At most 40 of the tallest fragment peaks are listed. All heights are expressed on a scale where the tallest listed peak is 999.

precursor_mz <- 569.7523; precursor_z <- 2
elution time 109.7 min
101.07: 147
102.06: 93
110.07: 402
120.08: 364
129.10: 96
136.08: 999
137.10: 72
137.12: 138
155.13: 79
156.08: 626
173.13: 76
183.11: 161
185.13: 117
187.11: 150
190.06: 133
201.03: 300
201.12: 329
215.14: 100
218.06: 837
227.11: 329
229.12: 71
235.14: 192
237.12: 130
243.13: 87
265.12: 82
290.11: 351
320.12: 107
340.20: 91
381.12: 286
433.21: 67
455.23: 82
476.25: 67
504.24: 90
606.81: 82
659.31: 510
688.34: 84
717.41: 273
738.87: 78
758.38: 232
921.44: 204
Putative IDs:
1. GC(cam)YVGFDLAH (99%)
Modifications: carbamidomethylation on C2
Molecular formula: C51H71N13O15S
Precursor mass error: -1.1 ppm
Intensity explained: 66%
Source protein: Kynureninase (KYNU, Q16719)
Stretches of unproven order: G1-C2, G5-F6
Assignments: {"immonium Y": 136.08, "b2": 218.06, "y1": 156.08, "y6": 659.31, "immonium H": 110.07, "immonium F": 120.08, "y2": 227.11, "int. DL-CO": 201.12, "b3": 381.12, "y7": 758.38, "y8": 921.44, "a2": 190.06, "int. LA": 185.13, "int. GFD": 320.12, "y3": 340.20, "y4": 455.23, "int. DL": 229.12, "int. GFDL": 433.21}

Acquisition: Species of origin: Homo sapiens. The data were collected using HCD fragmentation.